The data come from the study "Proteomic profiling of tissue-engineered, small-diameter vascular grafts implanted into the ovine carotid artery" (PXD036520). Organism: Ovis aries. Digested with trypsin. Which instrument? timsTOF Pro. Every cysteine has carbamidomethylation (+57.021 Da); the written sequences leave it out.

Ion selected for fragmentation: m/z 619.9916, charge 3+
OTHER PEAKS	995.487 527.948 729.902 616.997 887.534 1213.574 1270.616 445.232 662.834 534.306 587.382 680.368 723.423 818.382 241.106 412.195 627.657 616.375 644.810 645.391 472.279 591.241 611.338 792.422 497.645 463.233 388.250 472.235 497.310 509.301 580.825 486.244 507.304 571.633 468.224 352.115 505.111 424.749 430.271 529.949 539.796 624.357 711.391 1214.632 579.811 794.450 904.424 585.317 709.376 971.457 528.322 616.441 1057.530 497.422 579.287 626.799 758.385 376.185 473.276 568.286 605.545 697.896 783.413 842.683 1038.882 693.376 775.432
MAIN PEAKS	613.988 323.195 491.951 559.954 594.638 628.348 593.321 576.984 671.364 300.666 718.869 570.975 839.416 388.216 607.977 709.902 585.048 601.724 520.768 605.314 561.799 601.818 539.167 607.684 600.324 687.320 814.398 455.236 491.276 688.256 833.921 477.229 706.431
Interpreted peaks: [(645.39, "y6"), (323.20, "y6(2+)"), (601.82, "y10(2+)"), (491.28, "y12(3+) +LR"), (971.46, "b7"), (1213.57, "b9 +IE"), (1270.62, "b10 +G"), (628.35, "y6-NH3"), (671.36, "y11-NH3(2+)"), (792.42, "y13-NH3(2+)"), (477.23, "b7-H2O(2+)"), (626.80, "b10-H2O(2+)"), (833.92, "b14-NH3(2+)"), (613.99, "prec-H2O(3+)"), (472.24, "internal REW"), (585.32, "internal LREW")]
Leading candidate: EQELREWIEGVTGRR
Chance of being right: 0.90
Not ruled out: none found
Formula: C79H128N26O26 | Error: +2.0 ppm | Intensity explained: 27% | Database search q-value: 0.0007 | Protein: Calponin-1 (CNN1, Q7YRL2) | Organism: Ovis aries | Stretches of unproven order: E1-E3, L4-R5, E6-W7, I8-E9, V11-R15